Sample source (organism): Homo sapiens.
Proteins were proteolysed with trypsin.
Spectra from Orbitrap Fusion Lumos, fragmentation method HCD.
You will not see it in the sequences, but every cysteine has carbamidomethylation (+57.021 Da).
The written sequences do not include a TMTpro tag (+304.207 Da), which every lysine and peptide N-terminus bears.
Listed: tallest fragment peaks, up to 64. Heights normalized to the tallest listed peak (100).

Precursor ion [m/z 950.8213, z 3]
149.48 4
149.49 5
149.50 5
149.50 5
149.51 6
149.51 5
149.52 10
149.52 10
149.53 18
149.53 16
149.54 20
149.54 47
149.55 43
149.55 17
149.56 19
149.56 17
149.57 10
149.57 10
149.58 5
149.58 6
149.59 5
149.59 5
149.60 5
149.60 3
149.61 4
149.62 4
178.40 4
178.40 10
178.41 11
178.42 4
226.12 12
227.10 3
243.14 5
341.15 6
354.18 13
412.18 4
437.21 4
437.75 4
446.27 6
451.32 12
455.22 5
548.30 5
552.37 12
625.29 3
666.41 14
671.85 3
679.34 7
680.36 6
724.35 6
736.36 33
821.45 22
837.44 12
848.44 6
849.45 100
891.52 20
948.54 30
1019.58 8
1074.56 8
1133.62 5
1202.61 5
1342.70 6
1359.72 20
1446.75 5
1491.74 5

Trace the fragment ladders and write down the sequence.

Precursor m/z = 950.8213, charge = 3+, neutral mass = 2849.442 Da.

y series from the C-terminal end, starting value H2O + H+ (19.018):
y1 451.32: +432.30 = K(+304.21)
y2 552.37: +101.05 = T
y3 666.41: +114.04 = N
y5 891.52: +225.11 = a mass that would fit P + Q
y6 948.54: +57.02 = G
y7 1019.58: +71.04 = A
y8 1133.62: +114.04 = N
y10 1359.72: +226.10 = a mass that would fit E + P
y11 1446.75: +87.03 = S
Going from the last y ion to the whole peptide (MH+): 1403.70 = a gap of unknown composition

Here is the b series, read from the N-terminus and starting from a proton (1.007):
b2 548.30: +547.29 = a mass that would fit D + Q, or E + N, or G + W, after taking off the terminal +304.21
b3 679.34: +131.04 = M
b4 736.36: +57.02 = G
b5 849.45: +113.09 = L/I
b7 1074.56: +225.11 = a mass that would fit P + Q
b8 1202.61: +128.05 = Q
b(n) 1491.74: +289.13 = a gap of unknown composition

Given the precursor mass, the b ion at 1202.61 and the y ion at 1446.75 break bonds that are 202.10 apart: a mass that would fit A + M, or T + T

Together the steps give [547.29 Da]MGL[225.11 Da]Q[202.10 Da]S[226.10 Da]NAG[225.11 Da]NTK, with each open stretch written as its mass. Any L could be I.

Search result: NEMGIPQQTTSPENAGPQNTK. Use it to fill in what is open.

547.29 = [+304.2071]-NE (calculated 547.293)
225.11 = PQ (calculated 225.111)
202.10 = TT (calculated 202.095)
226.10 = PE (calculated 226.095)
225.11 = PQ (calculated 225.111)
Its calculated mass is 2849.447 Da, and the precursor gives 2849.442.

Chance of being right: 99%
Fragment annotation: [(451.32, "y1 +K"), (552.37, "y2 +T"), (666.41, "y3 +N"), (891.52, "y5 +PQ"), (446.27, "y5^2+"), (948.54, "y6 +G"), (1019.58, "y7 +A"), (1133.62, "y8 +N"), (1359.72, "y10 +PE"), (680.36, "y10^2+"), (1446.75, "y11 +S"), (548.30, "b2 +NE"), (679.34, "b3 +M"), (736.36, "b4 +G"), (849.45, "b5 +I"), (1074.56, "b7 +PQ"), (1202.61, "b8 +Q"), (1491.74, "b11 +TTS"), (437.75, "y5-NH3^2+"), (1342.70, "y10-NH3"), (671.85, "y10-NH3^2+"), (821.45, "a5"), (226.12, "internal PQ"), (227.10, "internal PE"), (341.15, "internal PEN"), (354.18, "internal PQQ"), (412.18, "internal PENA"), (455.22, "internal PQQT")]